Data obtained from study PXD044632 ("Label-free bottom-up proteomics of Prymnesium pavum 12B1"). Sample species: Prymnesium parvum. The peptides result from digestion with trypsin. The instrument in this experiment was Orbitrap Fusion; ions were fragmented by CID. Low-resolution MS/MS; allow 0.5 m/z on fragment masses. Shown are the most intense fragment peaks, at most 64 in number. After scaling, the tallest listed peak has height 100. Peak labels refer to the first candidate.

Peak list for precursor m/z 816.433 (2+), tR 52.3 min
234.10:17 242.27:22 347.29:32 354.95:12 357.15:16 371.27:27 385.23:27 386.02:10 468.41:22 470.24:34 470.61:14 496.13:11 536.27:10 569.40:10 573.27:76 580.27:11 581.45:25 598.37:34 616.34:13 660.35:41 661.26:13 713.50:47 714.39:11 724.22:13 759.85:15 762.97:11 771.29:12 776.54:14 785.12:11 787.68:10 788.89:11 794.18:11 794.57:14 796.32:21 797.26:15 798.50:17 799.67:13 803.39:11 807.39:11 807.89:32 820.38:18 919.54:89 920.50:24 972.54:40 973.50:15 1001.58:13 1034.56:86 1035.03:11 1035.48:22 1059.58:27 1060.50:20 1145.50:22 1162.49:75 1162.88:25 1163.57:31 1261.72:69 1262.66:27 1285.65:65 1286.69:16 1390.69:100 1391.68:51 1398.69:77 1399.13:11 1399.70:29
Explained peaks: 234.10 -> y2, 242.27 -> b2, 347.29 -> y3, 371.27 -> b3, 470.24 -> b4, 573.27 -> y5, 581.45 -> b5-NH3, 598.37 -> b5, 660.35 -> y6, 661.26 -> y6 M+1, 713.50 -> b6, 714.39 -> b6 M+1, 759.85 -> y13^2+, 794.57 -> b7-H2O, 803.39 -> y7-NH3, 807.89 -> parent-H2O^2+, 820.38 -> y7, 919.54 -> y8, 920.50 -> y8 M+1, 972.54 -> b8, 973.50 -> b8 M+1, 1034.56 -> y9, 1059.58 -> b9, 1060.50 -> b9 M+1, 1162.49 -> y10, 1261.72 -> y11, 1262.66 -> y11 M+1, 1285.65 -> b11, 1286.69 -> b11 M+1, 1390.69 -> y12, 1391.68 -> y12 M+1, 1398.69 -> b12
Plausible peptides:
1. LKEVQDVC[Carbamidomethyl]SP[Oxidation]IISK | leaning, 75%
Neutral mass: 1630.851 Da